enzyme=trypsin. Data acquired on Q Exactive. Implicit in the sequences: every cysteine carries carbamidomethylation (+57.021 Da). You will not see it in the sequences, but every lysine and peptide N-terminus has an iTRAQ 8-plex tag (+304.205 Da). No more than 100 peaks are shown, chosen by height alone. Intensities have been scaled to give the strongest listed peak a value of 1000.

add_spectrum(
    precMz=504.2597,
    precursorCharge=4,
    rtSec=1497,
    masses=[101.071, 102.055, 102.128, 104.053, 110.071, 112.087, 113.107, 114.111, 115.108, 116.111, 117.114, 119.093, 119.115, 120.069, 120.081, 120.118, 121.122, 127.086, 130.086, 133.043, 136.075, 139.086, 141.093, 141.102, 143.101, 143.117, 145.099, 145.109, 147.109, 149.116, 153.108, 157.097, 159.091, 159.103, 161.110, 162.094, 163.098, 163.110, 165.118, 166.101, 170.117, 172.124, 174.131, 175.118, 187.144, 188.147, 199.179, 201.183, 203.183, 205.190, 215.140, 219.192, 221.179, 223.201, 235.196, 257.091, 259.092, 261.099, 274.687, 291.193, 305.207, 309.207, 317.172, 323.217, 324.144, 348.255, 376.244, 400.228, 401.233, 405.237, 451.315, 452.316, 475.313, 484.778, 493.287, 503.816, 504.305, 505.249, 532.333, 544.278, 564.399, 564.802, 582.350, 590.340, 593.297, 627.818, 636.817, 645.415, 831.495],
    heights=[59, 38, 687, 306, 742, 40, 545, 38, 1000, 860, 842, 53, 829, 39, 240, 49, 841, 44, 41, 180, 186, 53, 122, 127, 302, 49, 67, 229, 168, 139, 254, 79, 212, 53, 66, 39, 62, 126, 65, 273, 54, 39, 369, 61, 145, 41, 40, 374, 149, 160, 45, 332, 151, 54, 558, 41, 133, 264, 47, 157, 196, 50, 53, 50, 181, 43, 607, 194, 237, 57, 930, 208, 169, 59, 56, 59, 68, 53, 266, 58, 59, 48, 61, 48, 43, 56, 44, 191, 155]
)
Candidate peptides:
1) AVGIWHCGSCMK (confidence 0.99)
Modified residues: only the fixed ones
Calculated monoisotopic mass: 2013.0208 Da
Error: -5.5 ppm
Precursor neutral mass: 2013.010 Da
Fragment matches: 115.11 = reporter ion; 451.32 = y1; 116.11 = reporter ion; 117.11 = reporter ion; 121.12 = reporter ion; 119.12 = reporter ion; 110.07 = imm(H); 376.24 = b1; 113.11 = reporter ion; 104.05 = imm(M); 532.33 = b3; 159.09 = imm(W); 452.32 = y1 isotope; 305.21 = tag ion; 645.42 = b4; 133.04 = imm(C(cam)); 475.31 = b2; 831.50 = b5; 582.35 = y2; 484.78 = b6++; 627.82 = b9-H2O++; 120.12 = reporter ion; 636.82 = b9++; 593.30 = b8++; 114.11 = reporter ion